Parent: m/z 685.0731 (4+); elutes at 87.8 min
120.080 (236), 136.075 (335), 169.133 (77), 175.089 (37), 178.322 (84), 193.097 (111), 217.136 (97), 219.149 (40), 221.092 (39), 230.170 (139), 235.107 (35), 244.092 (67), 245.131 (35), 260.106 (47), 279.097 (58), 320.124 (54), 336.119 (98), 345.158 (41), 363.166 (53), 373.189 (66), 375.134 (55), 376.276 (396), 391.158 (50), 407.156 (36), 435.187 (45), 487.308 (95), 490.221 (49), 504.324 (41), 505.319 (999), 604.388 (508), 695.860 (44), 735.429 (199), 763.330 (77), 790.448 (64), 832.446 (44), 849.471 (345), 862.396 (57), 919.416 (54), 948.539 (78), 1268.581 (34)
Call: IMQSSSEVGYDAMAGDFVNMVEK[TMT6plex]
Estimated probability: 99%
Other contenders: none found
Modifications: a TMT 6/10/11-plex tag on K23
Monoisotopic mass: 2736.2648 Da
Precursor mass error: -0.5 ppm
Explained intensity: 88%
Protein match: 60 kDa heat shock protein, mitochondrial (HSPD1, P10809)
Protein positions: 494-516
Taxon: Homo sapiens
Measured neutral mass: 2736.263 Da
Peaks accounted for:
120.080,imm. F
136.075,imm. Y
193.097,internal GY-CO
217.136,a2
221.092,internal GY
230.170,tag ion
244.092,internal AGD
245.131,b2
260.106,internal MQ
279.097,internal YD
320.124,internal GDF
336.119,internal GYD
345.158,internal VNM
373.189,b3
375.134,internal MAGD
376.276,y1
407.156,internal GYDA
435.187,internal VGYD
487.308,y2-H2O
505.319,y2
604.388,y3
735.429,y4
763.330,b7
832.446,y5-NH3
849.471,y5
862.396,b8
919.416,b9
948.539,y6

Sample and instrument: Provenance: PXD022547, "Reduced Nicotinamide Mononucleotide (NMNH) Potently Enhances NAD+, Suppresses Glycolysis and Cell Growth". Origin (species): Homo sapiens. Recorded for this sample: material: cultured cells. Protease: trypsin. Instrument: Orbitrap Fusion Lumos (fragmentation by HCD).